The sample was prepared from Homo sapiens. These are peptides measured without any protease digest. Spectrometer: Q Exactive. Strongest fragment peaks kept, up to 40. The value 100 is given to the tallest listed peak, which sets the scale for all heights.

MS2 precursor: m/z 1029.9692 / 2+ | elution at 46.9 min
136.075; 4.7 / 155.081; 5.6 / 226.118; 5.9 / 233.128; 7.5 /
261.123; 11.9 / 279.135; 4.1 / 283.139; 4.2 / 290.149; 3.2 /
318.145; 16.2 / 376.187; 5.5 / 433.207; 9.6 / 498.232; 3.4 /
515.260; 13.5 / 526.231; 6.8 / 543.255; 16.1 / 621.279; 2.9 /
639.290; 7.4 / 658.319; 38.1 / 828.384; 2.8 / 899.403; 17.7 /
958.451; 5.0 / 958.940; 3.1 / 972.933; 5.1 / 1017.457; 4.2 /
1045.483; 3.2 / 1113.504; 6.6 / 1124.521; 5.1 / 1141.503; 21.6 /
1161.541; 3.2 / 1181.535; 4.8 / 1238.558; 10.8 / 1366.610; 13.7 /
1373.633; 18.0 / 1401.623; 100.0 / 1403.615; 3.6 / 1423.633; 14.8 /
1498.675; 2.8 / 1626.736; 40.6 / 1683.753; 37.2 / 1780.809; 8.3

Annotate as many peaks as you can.
279.135 y2
376.187 y3
433.207 y4
658.319 y6
261.123 b2
639.290 b6
899.403 b8
1124.521 b10
1181.535 b11
1238.558 b12
1401.623 b13
1498.675 b14
1626.736 b15
1683.753 b16
1780.809 b17
1403.615 y13-17
621.279 b6-18
233.128 a2
1373.633 a13
155.081 GP internal
226.118 PQ internal
283.139 PQG internal
318.145 GYP internal
543.255 PYPQG internal
136.075 Imm-Y

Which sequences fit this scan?
YPHGPSPYPQGGYPQGPYP [high]

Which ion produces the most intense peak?
The peak at m/z 1401.623 is the ion b13, which here means the first 13 residues (YPHGPSPYPQGGY), charge 1+.